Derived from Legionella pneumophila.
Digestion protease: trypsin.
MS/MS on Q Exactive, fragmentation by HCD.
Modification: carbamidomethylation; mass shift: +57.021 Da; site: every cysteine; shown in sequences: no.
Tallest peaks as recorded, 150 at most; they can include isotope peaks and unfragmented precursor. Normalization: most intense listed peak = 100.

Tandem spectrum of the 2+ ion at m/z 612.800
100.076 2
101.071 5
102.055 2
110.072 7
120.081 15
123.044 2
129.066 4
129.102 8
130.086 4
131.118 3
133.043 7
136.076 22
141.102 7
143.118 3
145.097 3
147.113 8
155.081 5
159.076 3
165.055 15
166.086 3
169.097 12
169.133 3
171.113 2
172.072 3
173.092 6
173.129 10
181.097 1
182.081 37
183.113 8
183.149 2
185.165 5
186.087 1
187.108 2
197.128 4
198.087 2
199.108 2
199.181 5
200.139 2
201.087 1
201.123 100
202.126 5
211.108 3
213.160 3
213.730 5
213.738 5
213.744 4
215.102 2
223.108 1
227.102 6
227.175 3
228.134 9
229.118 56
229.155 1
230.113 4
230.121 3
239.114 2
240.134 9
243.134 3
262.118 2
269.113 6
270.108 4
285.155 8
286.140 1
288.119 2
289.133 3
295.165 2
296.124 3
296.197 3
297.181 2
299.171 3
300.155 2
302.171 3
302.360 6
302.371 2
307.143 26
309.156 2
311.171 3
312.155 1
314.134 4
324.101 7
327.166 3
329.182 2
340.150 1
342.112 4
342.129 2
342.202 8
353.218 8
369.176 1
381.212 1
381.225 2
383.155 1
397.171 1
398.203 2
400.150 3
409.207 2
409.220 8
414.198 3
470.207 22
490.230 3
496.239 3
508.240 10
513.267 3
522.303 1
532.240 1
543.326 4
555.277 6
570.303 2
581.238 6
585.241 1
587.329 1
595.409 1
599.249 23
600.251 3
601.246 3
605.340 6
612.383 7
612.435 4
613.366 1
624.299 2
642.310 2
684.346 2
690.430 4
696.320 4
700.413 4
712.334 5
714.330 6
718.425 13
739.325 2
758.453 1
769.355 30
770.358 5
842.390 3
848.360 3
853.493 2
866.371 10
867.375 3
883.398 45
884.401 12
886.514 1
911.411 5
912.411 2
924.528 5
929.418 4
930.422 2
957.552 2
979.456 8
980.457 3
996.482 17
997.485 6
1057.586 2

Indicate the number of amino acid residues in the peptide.
The peptide has 10 residues.

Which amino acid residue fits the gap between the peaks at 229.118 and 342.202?
gap=113.084; residue=leucine or isoleucine (L/I); residue mass=113.084

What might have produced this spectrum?
DLLNGIEYCK
Match confidence: confident

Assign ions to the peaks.
102.055 Imm-E, 129.102 y1-H2O, 130.086 y1-NH3, 133.043 Imm-C(cam), 136.076 Imm-Y, 143.118 GI-CO internal, 147.113 y1, 171.113 GI internal, 172.072 NG internal, 199.181 LL-CO internal, 200.139 LN-CO internal, 201.123 a2, 202.126 a2 isotope, 211.108 b2-H2O, 227.175 LL internal, 228.134 LN internal, 229.118 b2, 230.121 b2 isotope, 243.134 IE internal, 285.155 LNG internal, 289.133 y2-H2O, 300.155 GIE internal, 307.143 y2, 324.101 YC internal, 342.202 b3, 414.198 NGIE internal, 470.207 y3, 490.230 y8-NH3²⁺, 496.239 b5-NH3, 513.267 b5, 581.238 y4-H2O, 599.249 y4, 600.251 y4 isotope, 712.334 y5, 769.355 y6, 770.358 y6 isotope, 866.371 y7-NH3, 867.375 y7-NH3 isotope, 883.398 y7, 884.401 y7 isotope, 979.456 y8-NH3, 980.457 y8-NH3 isotope, 996.482 y8, 997.485 y8 isotope